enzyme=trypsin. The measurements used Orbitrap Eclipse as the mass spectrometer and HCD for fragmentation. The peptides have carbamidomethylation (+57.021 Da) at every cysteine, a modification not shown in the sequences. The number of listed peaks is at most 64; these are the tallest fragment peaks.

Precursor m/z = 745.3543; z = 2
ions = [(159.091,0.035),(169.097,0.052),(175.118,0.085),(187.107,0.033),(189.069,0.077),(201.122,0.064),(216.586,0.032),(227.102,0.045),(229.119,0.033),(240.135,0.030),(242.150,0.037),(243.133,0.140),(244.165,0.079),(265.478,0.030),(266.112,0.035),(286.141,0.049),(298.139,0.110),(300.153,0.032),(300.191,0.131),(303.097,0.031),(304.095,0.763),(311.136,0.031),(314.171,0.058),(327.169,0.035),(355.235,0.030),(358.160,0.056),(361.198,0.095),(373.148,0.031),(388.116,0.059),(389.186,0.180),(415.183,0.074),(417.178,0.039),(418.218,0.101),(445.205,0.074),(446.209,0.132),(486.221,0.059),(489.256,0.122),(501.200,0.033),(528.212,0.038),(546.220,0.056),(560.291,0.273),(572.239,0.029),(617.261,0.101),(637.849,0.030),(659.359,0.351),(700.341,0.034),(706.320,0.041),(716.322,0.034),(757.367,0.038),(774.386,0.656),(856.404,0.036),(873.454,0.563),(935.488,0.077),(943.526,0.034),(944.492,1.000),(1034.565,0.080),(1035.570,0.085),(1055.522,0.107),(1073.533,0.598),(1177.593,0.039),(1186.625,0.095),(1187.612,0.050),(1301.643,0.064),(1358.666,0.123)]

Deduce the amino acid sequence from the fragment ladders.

Precursor neutral mass is 1488.694 Da (m/z 745.3543, charge state 2+).

Start at 19.018 (water plus a proton) and follow the y series from the C-terminus:
y1 175.118: +156.100 = R
y2 361.198: +186.080 = W
y3 489.256: +128.058 = Q
y4 560.291: +71.035 = A
y5 659.359: +99.068 = V
y6 774.386: +115.027 = D
y7 873.454: +99.068 = V
y8 944.492: +71.038 = A
y9 1073.533: +129.041 = E
y10 1186.625: +113.092 = L/I
y11 1301.643: +115.018 = D
y12 1358.666: +57.023 = G
How far from the last y ion to MH+? 131.04 = M

The b ladder begins at 1.007 (a proton) and is read from the N-terminus:
b2 189.069: +188.062 = a gap that may be G + M, or S + T (this step gives no order)
b3 304.095: +115.026 = D
b4 417.178: +113.083 = L/I
b5 546.220: +129.042 = E
b6 617.261: +71.041 = A
b7 716.322: +99.061 = V

Peptide: MGDLEAVDVAQWR | calculated mass: 1488.703 Da. Caveat: nothing in these steps tells L from I.

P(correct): 0.99
Assignments: {"159.09": "immonium W", "175.12": "y1", "189.07": "b2", "201.12": "int. DL-CO", "229.12": "int. DL", "243.13": "int. LE", "286.14": "int. GDL", "300.15": "int. EAV", "304.10": "b3", "314.17": "int. LEA", "358.16": "int. DLE", "361.20": "y2", "389.19": "a4", "415.18": "int. GDLE", "417.18": "b4", "489.26": "y3", "528.21": "b5-H2O", "546.22": "b5", "560.29": "y4", "617.26": "b6", "659.36": "y5", "716.32": "b7", "757.37": "y6-NH3", "774.39": "y6", "873.45": "y7", "944.49": "y8", "1055.52": "y9-H2O", "1073.53": "y9", "1186.63": "y10", "1301.64": "y11", "1358.67": "y12"}